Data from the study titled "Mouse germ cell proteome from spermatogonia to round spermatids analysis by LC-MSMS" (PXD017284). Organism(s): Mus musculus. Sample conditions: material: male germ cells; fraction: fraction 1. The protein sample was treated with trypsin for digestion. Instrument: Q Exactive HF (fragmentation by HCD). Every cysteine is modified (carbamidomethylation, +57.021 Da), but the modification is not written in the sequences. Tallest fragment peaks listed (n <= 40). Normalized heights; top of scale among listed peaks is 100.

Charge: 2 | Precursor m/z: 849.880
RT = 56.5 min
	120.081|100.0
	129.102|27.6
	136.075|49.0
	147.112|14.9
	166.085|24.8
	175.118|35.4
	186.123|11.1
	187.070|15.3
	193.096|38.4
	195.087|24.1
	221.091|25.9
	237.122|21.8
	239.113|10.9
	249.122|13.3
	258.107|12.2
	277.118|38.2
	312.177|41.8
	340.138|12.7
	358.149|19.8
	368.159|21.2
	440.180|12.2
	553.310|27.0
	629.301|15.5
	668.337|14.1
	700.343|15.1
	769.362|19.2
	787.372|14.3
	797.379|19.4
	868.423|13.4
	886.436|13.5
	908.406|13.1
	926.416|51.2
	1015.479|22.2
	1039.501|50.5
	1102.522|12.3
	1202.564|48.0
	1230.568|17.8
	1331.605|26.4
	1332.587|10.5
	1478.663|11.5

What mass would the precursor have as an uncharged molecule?
Multiplying (m/z − 1.00728) by 2 gives a neutral mass of 1697.745 Da.

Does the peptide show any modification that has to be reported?
No, none.

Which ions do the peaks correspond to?
- imm. F, 120.08
- y7, 926.42
- y8, 1039.50
- imm. Y, 136.08
- y9, 1202.56
- a2, 193.10
- internal FE, 277.12
- y1, 175.12
- y4, 553.31
- y10, 1331.61
- b2, 221.09
- b3, 368.16
- y6, 797.38
- y5, 668.34
- internal FE-CO, 249.12
- y7-H2O, 908.41
- internal YFE, 440.18
- y11, 1478.66

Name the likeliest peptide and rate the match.
GYFEYIEEDKYSR (0.99)

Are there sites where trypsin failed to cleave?
n = 1; after K10.

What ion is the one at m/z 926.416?
What appears at m/z 926.416 is y7, namely the last 7 residues (EEDKYSR), charge 1+.